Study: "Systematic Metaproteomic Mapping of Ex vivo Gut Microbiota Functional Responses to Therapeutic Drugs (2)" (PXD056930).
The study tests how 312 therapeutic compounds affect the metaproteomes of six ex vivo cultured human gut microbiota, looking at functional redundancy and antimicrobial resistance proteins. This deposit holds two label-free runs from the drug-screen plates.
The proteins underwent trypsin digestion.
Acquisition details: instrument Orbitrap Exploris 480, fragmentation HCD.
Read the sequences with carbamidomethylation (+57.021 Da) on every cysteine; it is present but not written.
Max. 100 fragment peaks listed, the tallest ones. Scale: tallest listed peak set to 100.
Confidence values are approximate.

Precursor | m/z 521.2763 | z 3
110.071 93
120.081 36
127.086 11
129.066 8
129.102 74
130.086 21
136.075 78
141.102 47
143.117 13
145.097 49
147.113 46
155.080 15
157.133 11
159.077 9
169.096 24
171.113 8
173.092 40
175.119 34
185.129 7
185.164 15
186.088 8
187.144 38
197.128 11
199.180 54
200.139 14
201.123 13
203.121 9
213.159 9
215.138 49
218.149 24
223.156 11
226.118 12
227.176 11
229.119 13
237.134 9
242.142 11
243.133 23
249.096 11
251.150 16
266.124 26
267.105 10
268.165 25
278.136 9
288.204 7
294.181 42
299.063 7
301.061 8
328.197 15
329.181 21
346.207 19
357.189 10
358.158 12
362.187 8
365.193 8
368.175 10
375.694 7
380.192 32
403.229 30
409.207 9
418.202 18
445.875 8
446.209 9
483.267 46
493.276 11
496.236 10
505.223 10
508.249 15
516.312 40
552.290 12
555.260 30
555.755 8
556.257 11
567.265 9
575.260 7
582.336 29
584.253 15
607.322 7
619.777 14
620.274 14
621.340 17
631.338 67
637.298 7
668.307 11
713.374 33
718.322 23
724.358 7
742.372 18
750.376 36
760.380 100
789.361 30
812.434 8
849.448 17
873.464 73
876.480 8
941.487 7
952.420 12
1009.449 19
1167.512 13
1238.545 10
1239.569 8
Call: LEHLQEVMVHQAK (confidence 99%)
Mass error: -0.8 ppm
Cleavages seen: 11 of 12
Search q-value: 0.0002
Precursor neutral mass: 1560.807 Da
Order not fixed by the main ion series: L1-E2
Marked peaks: 110.071 immonium H, 129.102 y1-18, 130.086 y1-17, 147.113 y1, 200.139 y2-18, 201.123 y2-17, 215.138 a2, 218.149 y2, 243.133 b2, 328.197 y3-18, 329.181 y3-17, 346.207 y3, 357.189 y6^2, 365.193 int(VHQ), 368.175 int(MVH), 375.694 b6^2, 380.192 b3, 483.267 y4, 493.276 b4, 496.236 int(MVHQ), 508.249 int(EHLQ), 582.336 y5, 621.340 b5, 713.374 y6, 750.376 b6, 849.448 b7, 941.487 y8
Further peaks fit a co-eluting peptide: LIPAGTGYAYHQDR/3 at m/z 521.26, with 175.119 y1, 227.176 b2, 418.202 y3, 555.260 y4, 718.322 y5, 789.361 y6, 952.420 y7, 1009.449 y8, 1167.512 y10, 1238.545 y11